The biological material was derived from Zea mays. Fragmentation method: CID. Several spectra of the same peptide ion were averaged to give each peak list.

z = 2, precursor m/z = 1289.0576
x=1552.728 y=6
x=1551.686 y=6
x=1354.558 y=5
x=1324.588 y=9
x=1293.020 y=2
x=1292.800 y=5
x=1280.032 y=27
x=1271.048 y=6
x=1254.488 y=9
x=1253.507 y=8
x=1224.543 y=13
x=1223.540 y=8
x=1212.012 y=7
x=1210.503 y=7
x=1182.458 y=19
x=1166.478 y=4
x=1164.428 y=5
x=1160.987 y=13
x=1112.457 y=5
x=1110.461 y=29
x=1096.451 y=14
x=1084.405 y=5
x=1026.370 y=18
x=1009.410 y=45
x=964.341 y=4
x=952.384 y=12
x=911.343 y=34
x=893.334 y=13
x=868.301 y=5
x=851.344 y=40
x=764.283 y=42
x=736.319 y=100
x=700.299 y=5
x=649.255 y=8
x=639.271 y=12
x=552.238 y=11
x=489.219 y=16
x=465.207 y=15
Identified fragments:
  465.207 y4
  552.238 y5 +S
  639.271 y6 +S
  736.319 y7 +P
  851.344 y8 +D
  952.384 y9 +T
  1009.410 y10 +G
  1110.461 y11 +T
  1223.540 y12 +L
  1324.588 y13 +T
  489.219 b6
  649.255 b7 +C[Carbamidomethyl]
  764.283 b8 +D
  911.343 b9 +F
  1026.370 b10 +N[Deamidated]
  1182.458 b12 +GV
  1253.507 b13 +A
  893.334 b9-H2O
  1280.032 parent-H2O(2+)
Hits:
1) SATGATC[Carbamidomethyl]DFN[Deamidated]GVATLTGTDPSSGTC[Carbamidomethyl]K (high, 99%)
PTMs: carbamidomethylation on C7, deamidation on N10 and carbamidomethylation on C25
Formula: C103H165N29O44S2
Calculated mass: 2576.1007 Da
Backbone bonds with an ion: 16 of 25